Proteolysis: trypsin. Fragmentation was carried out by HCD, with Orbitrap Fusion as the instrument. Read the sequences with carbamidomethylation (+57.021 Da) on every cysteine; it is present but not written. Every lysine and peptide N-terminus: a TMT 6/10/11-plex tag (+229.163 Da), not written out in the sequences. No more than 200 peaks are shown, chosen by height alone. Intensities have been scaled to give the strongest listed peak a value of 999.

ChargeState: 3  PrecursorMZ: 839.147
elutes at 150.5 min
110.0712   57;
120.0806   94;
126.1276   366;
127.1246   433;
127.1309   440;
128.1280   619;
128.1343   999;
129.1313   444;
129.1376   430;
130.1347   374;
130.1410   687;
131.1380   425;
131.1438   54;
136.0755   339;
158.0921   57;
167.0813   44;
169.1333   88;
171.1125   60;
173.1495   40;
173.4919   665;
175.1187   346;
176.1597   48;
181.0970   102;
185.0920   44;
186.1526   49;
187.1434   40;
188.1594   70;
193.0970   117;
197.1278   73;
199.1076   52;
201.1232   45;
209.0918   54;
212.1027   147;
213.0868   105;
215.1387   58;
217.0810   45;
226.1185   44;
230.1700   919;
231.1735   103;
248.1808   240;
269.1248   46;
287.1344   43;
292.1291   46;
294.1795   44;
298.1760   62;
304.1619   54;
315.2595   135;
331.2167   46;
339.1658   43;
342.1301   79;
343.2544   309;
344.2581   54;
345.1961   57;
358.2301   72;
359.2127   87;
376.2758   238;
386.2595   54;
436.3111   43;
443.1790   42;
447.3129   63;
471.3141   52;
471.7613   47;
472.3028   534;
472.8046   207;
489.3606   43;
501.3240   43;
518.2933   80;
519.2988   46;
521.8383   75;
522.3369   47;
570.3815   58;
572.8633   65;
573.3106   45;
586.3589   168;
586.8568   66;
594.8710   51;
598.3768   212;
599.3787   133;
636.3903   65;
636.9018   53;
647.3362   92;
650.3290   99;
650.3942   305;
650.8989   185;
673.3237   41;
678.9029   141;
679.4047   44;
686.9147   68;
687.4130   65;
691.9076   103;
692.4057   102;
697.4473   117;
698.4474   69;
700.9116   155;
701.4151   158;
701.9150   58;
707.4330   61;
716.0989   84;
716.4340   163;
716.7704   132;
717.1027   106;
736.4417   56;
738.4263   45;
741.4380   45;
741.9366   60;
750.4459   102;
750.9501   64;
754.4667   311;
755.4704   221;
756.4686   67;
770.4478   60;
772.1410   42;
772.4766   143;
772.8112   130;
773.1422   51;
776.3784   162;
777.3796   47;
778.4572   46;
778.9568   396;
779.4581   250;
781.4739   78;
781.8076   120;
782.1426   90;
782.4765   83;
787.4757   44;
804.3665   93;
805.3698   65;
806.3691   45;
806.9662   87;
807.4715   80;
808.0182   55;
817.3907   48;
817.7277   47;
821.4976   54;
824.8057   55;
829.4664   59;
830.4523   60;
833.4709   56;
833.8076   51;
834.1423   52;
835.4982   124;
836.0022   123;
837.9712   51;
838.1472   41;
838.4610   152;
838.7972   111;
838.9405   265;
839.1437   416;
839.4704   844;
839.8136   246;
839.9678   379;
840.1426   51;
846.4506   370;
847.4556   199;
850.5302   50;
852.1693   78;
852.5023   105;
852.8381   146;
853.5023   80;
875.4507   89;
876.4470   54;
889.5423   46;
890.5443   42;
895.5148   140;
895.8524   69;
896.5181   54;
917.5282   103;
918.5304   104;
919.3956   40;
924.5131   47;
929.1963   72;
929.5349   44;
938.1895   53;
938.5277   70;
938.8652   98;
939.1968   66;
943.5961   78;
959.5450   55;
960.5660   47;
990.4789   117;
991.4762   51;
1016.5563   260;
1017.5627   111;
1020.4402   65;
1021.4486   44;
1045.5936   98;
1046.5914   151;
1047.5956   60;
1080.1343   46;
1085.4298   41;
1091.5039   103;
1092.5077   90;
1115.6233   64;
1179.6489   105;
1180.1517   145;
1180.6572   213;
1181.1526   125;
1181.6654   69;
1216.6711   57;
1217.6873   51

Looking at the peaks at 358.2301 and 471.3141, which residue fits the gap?
The gap amounts to 113.0840; the matching residue is leucine or isoleucine (L/I) at residue mass 113.0841.

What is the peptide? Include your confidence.
QLKDVEQTVGLPVTLTCR 0.99

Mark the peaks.
reporter = 128.1343, intact tag = 230.1700, reporter = 130.1410, reporter = 128.1280, b4²⁺ = 472.3028, reporter = 129.1313, reporter = 127.1309, reporter = 127.1246, reporter = 129.1376, reporter = 131.1380, precursor³⁺ = 839.1437, b10²⁺ = 778.9568, reporter = 130.1347, y7 = 846.4506, reporter = 126.1276, y1 = 175.1187, b7²⁺ = 650.3942, y9 = 1016.5563, b10²⁺+i = 779.4581, b4²⁺+i = 472.8046, y7+i = 847.4556, b7²⁺+i = 650.8989, b6²⁺ = 586.3589, b8²⁺+i = 701.4151, b8²⁺ = 700.9116, b11²⁺ = 835.4982, b11²⁺+i = 836.0022, y9+i = 1017.5627, b8-H2O²⁺ = 691.9076, intact tag+i = 231.1735, b9²⁺ = 750.4459, b8-H2O²⁺+i = 692.4057, y5 = 650.3290, b4 = 943.5961, b5²⁺ = 521.8383, b1 = 358.2301, b6²⁺+i = 586.8568, y10 = 1115.6233, b9²⁺+i = 750.9501, int PVT = 298.1760, b9-NH3²⁺ = 741.9366, b10-NH3²⁺ = 770.4478, b8²⁺+2i = 701.9150, y1-NH3 = 158.0921, y11 = 1216.6711, precursor-NH3³⁺ = 833.4709, reporter = 131.1438, precursor-NH3³⁺+2i = 834.1423, b2 = 471.3141, precursor-NH3³⁺+i = 833.8076, y8-NH3²⁺ = 471.7613, b5²⁺+i = 522.3369, b9-H2O²⁺ = 741.4380
Looks chimeric with: IPSAVGYQPTLATDMGTM[Oxidation]QER, 3+, precursor 837.75. Ions: y2 = 304.1619, b4 = 598.3768, b5 = 697.4473, b6 = 754.4667, b7 = 917.5282, b8 = 1045.5936